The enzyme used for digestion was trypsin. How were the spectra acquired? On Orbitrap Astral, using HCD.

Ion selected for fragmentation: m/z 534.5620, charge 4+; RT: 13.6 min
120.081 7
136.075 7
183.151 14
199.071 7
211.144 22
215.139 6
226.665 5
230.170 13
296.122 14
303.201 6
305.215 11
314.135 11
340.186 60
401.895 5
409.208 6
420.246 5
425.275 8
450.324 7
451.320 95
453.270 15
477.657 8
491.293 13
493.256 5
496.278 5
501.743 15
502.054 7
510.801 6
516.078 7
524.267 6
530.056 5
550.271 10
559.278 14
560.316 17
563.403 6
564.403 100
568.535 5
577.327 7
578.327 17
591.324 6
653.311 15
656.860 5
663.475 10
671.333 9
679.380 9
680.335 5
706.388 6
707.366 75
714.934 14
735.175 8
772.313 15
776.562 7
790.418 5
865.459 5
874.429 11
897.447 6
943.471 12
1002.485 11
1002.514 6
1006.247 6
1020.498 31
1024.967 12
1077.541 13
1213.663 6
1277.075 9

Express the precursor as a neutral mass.
2134.219 Da, where the mass equals 4 times (m/z − 1.00728).

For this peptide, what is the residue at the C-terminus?
Residue: lysine (K).

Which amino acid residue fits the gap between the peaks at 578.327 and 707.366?
The gap equals 129.039 and corresponds to glutamate (E), which has a residue mass of 129.043.

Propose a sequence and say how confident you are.
[TMTpro]-WSEPSEPLELVIK[TMTpro] (confident)

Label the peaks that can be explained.
m/z 451.320: y1
m/z 564.403: y2
m/z 663.475: y3
m/z 776.562: y4
m/z 714.934: y10(2+)
m/z 491.293: b1
m/z 578.327: b2
m/z 707.366: b3
m/z 1020.498: b6
m/z 560.316: b2-18
m/z 1002.485: b6-18
m/z 679.380: a3
m/z 530.056: precursor-18(4+)
m/z 183.151: int PL-28
m/z 211.144: int PL
m/z 296.122: int SEP-18
m/z 314.135: int SEP
m/z 340.186: int EPL
m/z 453.270: int PLEL
m/z 653.311: int PSEPLE
m/z 305.215: cleaved tag

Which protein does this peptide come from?
Immunoglobulin superfamily member 1 (IGSF1, Q8N6C5), residues 761 to 773.

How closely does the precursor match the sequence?
theoretical_mz=534.5616; error=+0.8 ppm.

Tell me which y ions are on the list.
y1, y2, y3, y4 and y10.

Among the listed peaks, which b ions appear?
b1, b2, b3 and b6.